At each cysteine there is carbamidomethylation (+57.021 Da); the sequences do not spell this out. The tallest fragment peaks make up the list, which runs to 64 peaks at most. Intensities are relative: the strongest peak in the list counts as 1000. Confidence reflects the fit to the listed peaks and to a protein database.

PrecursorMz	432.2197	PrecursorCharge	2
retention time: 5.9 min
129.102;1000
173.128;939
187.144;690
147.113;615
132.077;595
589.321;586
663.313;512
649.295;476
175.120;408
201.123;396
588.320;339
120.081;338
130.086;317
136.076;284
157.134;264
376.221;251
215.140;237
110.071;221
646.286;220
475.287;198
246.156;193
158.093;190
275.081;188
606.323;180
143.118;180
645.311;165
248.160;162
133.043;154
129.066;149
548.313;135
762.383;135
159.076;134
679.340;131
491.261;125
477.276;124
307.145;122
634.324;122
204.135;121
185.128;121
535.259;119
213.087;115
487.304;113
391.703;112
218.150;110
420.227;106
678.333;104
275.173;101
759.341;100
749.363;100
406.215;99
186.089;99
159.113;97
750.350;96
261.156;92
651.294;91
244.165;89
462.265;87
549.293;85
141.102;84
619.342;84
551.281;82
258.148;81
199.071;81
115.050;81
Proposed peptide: TVQECVK (90%); else TLAEACAK (5%)
Theoretical neutral mass: 862.4219 Da; Matched intensity: 33%; Backbone bonds with an ion: 5 of 6; Precursor neutral mass: 862.425 Da; Residues whose order the peaks leave open: C5-V6
Ions assigned for the first candidate:
y1-H2O 129.102
a2 173.128
y1 147.113
y5 663.313
b2 201.123
y1-NH3 130.086
y5-NH3 646.286
y5-H2O 645.311
C(cam) immonium 133.043
y6 762.383
y4 535.259
y3 406.215

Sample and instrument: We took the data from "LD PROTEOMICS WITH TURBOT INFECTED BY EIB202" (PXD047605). The sample was sourced from Scophthalmus maximus. The sample: material: liver lipid droplets; time: 48 hours post-injection; treatment: PBS injection (control). Proteins were digested with trypsin. Fragment spectra were generated by HCD and measured on Q Exactive HF.